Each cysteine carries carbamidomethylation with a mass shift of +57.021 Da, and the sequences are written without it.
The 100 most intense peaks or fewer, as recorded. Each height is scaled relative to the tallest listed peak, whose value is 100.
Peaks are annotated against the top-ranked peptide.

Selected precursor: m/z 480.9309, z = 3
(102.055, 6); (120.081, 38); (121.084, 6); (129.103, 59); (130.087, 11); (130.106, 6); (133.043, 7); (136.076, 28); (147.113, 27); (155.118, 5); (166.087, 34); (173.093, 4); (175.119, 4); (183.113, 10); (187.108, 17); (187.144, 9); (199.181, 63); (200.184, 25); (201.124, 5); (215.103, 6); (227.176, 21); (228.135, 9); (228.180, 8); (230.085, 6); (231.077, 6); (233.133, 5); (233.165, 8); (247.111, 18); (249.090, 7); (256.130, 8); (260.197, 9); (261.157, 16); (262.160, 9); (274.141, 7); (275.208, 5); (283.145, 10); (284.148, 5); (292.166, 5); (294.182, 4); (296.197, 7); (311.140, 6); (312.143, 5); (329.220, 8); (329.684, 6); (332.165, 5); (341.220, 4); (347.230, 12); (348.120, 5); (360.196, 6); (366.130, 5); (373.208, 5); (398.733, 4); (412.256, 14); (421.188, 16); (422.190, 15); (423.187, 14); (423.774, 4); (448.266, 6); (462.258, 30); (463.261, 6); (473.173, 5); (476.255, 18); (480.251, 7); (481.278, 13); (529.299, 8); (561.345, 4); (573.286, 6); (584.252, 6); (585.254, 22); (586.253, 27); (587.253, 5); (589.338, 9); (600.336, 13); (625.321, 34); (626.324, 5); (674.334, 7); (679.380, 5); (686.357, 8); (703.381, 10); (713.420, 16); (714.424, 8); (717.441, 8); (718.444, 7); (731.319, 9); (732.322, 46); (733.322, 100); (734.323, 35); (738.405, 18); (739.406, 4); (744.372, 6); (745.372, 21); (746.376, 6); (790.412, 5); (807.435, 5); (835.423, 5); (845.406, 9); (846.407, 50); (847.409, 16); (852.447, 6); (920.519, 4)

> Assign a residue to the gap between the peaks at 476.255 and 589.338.
Gap 113.083: leucine or isoleucine (L/I), residue mass 113.084.

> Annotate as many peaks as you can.
147.113 is y1 +K; 260.197 is y2 +I; 347.230 is y3 +S; 462.258 is y4 +D; 625.321 is y5 +Y; 738.405 is y6 +L; 852.447 is y7 +N; 329.220 is b3 +KVT; 476.255 is b4 +M(ox); 589.338 is b5 +L; 703.381 is b6 +N; 129.103 is y1-H2O; 130.087 is y1-NH3; 835.423 is y7-NH3; 412.256 is b4-CH4SO; 686.357 is b6-NH3; 448.266 is a4; 561.345 is a5; 341.220 is internal LNL; 348.120 is internal YDS-H2O; 366.130 is internal YDS; 136.076 is Imm-Y; 130.106 is y1-H2O M+1; 463.261 is y4 M+1; 626.324 is y5 M+1; 739.406 is y6 M+1

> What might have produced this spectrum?
KVTM(ox)LNLYDSIK - confident, 99%

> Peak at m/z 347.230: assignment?
The signal at m/z 347.230 is annotated y3: the last 3 residues (SIK), charge 1+.